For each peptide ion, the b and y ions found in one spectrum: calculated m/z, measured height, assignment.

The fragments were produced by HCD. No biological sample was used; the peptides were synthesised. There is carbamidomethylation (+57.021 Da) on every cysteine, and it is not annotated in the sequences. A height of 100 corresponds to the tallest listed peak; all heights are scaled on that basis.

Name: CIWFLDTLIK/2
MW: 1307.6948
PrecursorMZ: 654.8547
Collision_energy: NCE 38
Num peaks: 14
147.1128 35 y1
260.1969 40 y2
274.1220 100 b2
373.2809 22 y3
460.2013 32 b3
474.3286 51 y4
518.2973 3 y8 2+
589.3555 35 y5
607.2697 7 b4
702.4396 44 y6
720.3538 1 b5
849.5081 52 y7
1035.5874 54 y8
1148.6714 2 y9

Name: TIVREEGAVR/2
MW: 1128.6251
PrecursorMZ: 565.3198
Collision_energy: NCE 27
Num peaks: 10
175.1190 100 y1
215.1390 34 b2
402.2459 57 y4
458.2540 13 y8 2+
531.2885 29 y5
599.3511 19 b5
660.3311 18 y6
728.3937 47 b6
856.4523 48 b8
955.5208 94 b9

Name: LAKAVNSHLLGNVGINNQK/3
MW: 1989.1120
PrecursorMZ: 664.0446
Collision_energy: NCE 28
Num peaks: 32
147.1128 13 y1
185.1284 21 b2
275.1714 3 y2
313.2234 6 b3
384.2605 20 b4
389.2143 5 y3
411.2350 83 b8 2+
467.7771 80 b9 2+
483.3289 5 b5
503.2572 21 y4
524.3191 37 b10 2+
552.8298 17 b11 2+
585.3355 5 y11 2+
609.8513 42 b12 2+
616.3413 5 y5
653.8649 6 y12 2+
659.3855 38 b13 2+
673.3628 100 y6
684.4039 6 b7
687.8962 17 b14 2+
697.3810 5 y13 2+
754.4024 17 y14 2+
772.4312 25 y7
803.9366 39 y15 2+
821.4628 22 b8
839.4552 95 y16 2+
886.4741 20 y8
903.5027 46 y17 2+
939.0212 14 y18 2+
943.4955 91 y9
1056.5796 70 y10
1169.6637 19 y11

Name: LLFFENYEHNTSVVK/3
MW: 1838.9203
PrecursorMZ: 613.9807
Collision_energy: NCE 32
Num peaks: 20
147.1128 61 y1
173.1284 9 y3 2+
227.1754 82 b2
246.1812 54 y2
374.2438 7 b3
392.7192 7 y7 2+
432.2816 10 y4
533.3293 8 y5
538.7722 8 y9 2+
595.7936 26 y10 2+
647.3723 23 y6
660.3149 48 y11 2+
733.8492 75 y12 2+
784.4312 38 y7
807.3834 100 y13 2+
863.9254 19 y14 2+
913.4738 39 y8
1076.5371 16 y9
1190.5801 16 y10
1319.6227 13 y11

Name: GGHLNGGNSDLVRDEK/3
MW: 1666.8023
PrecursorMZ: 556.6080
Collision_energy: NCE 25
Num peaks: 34
147.1128 6 y1
252.1091 24 b3
276.1554 42 y2
323.6796 1 y5 2+
354.1646 1 b8 2+
365.1932 15 b4
380.2216 12 y6 2+
397.6806 1 b9 2+
437.7351 1 y7 2+
455.1941 4 b10 2+
479.2361 7 b5
481.2511 3 y8 2+
511.7361 1 b11 2+
536.2576 2 b6
538.2725 2 y9 2+
547.2834 3 y4
566.7833 2 y10 2+
593.2791 2 b7
595.2940 14 y11 2+
639.3209 1 b13 2+
646.3519 5 y5
652.3155 45 y12 2+
696.8344 100 b14 2+
707.3220 3 b8
708.8575 38 y13 2+
759.4359 4 y6
761.3557 11 b15 2+
777.3870 1 y14 2+
794.3540 1 b9
874.4629 3 y7
909.3809 6 b10
961.4949 1 y8
1022.4650 1 b11
1121.5334 1 b12

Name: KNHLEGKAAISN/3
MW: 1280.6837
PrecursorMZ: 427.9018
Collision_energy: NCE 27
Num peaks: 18
133.0608 100 y1
190.6057 3 b3 2+
220.0928 57 y2
247.1477 5 b4 2+
311.6690 12 b5 2+
380.2041 30 b3
404.2272 4 b7 2+
439.7458 9 b8 2+
451.7507 8 y9 2+
475.2643 27 b9 2+
493.2881 9 b4
531.8063 49 b10 2+
575.3224 35 b11 2+
577.3016 6 y11 2+
622.3307 7 b5
660.3675 12 y7
789.4101 9 y8
949.5214 4 b9